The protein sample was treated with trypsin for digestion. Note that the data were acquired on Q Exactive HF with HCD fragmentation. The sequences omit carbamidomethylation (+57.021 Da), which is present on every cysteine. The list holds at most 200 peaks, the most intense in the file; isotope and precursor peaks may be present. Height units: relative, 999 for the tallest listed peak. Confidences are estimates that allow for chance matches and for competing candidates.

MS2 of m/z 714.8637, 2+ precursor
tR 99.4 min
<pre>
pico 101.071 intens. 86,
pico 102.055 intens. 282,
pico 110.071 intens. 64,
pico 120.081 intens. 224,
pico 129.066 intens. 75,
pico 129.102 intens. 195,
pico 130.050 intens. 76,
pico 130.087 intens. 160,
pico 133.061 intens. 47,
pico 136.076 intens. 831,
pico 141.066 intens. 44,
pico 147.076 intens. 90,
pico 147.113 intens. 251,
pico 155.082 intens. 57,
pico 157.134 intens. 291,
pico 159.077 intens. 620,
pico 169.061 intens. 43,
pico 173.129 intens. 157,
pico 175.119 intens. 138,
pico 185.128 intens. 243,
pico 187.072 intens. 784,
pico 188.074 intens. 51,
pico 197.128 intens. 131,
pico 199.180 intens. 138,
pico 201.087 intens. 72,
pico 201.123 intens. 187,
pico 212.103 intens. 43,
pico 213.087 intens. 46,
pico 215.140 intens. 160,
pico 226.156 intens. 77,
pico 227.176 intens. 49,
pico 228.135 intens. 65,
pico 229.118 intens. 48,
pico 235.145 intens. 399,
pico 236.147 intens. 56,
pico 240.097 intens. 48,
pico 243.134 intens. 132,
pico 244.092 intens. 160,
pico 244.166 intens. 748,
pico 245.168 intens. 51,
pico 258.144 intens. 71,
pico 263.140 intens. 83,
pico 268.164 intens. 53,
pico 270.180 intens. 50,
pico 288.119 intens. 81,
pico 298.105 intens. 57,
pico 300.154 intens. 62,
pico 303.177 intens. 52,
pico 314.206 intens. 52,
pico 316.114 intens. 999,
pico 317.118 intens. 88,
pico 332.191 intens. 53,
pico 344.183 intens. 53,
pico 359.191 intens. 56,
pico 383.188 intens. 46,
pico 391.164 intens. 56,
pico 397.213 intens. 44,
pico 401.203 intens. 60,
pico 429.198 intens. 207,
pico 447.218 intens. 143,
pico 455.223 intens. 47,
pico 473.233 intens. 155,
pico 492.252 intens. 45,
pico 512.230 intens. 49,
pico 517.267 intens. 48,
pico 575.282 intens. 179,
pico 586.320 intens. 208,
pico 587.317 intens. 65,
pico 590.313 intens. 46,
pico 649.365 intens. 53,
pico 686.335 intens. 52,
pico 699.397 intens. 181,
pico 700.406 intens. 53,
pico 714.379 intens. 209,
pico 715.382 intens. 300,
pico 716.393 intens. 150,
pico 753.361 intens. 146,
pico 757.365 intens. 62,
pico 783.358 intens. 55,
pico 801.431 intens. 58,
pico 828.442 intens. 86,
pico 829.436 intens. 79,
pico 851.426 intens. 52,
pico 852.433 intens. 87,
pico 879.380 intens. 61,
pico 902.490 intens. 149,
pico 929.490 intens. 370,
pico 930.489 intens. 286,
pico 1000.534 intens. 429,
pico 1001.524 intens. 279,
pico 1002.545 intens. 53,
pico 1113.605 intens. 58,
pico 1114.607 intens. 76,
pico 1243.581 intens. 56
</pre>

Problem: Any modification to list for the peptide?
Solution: No, nothing to report.

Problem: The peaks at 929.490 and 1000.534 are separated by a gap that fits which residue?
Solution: The residue matching the gap of 71.044 is alanine (A), residue mass 71.037.

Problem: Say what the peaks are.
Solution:
147.113: y1
244.166: y2
359.191: y3
473.233: y4
586.320: y5
699.397: y6
828.442: y7
929.490: y8
1000.534: y9
1113.605: y10
187.072: b2
316.114: b3
429.198: b4
129.102: y1-H2O
130.087: y1-NH3
226.156: y2-H2O
455.223: y4-H2O
492.252: y9-NH3++
169.061: b2-H2O
298.105: b3-H2O
159.077: a2
288.119: a3
401.203: a4
157.134: LA-CO internal
185.128: LA internal
199.180: LL-CO internal
201.087: AE internal
213.087: DP internal
215.140: EL-CO internal
227.176: LL internal
228.135: LN internal
243.134: EL internal
344.183: TEL internal
102.055: immonium E
188.074: b2 iso1
245.168: y2 iso1
317.118: b3 iso1
700.406: y6 iso1
930.489: y8 iso1
1114.607: y10 iso1

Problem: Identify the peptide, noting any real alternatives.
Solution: DAELATELLNDPK, confident, 99%

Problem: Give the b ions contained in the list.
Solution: b2, b3 and b4.

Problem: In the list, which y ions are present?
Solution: y1, y2, y3, y4, y5, y6, y7, y8, y9 and y10.

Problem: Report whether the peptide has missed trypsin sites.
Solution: No, none.

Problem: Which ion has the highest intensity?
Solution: The ion b3 accounts for m/z 316.114: the first 3 residues (DAE), charge 1+.